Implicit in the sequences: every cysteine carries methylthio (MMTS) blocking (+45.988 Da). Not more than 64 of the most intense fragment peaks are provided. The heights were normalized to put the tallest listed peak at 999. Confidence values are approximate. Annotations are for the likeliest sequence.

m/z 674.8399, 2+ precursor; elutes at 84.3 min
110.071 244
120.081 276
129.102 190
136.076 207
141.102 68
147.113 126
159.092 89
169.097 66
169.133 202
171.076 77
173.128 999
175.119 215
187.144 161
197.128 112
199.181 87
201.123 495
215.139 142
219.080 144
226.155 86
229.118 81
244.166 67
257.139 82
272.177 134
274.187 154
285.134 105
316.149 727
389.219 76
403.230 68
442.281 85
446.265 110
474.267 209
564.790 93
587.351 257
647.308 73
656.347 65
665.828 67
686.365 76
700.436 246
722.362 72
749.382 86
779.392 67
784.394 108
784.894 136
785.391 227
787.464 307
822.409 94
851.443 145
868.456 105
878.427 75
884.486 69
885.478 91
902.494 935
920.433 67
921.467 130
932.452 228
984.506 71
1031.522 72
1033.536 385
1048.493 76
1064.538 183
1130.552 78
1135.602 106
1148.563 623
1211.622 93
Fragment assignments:
175.119 y1
274.187 y2
403.230 y3
474.267 y4
587.351 y5
700.436 y6
787.464 y7
902.494 y8
1033.536 y9
1148.563 y10
201.123 b2
316.149 b3
884.486 y8-H2O
1130.552 y10-H2O
173.128 a2
229.118 int(LD)
Candidate: SLDMDSIIAEVR - probable
Elemental formula: C56H97N15O21S
Error: -3.8 ppm
Share of listed intensity explained: 51%
Cleavages seen: 10 of 11
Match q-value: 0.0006
Order taken from the database: S1-L2

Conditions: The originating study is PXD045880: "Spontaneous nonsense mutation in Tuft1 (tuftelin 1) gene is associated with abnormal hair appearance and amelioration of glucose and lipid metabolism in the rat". Organism(s): Rattus norvegicus. The study asks how a spontaneous nonsense mutation in the Tuft1 gene, found in the BXH6 recombinant inbred rat strain, affects glucose and lipid metabolism. Liver proteomes of four wild-type and four Tuft1 mutant BXH6 rats were compared by label-free DDA proteomics. The sample: strain: BXH6 recombinant inbred; material: liver; genotype: wild type. The proteins underwent trypsin digestion. Data were collected with HCD fragmentation on Orbitrap Exploris 480.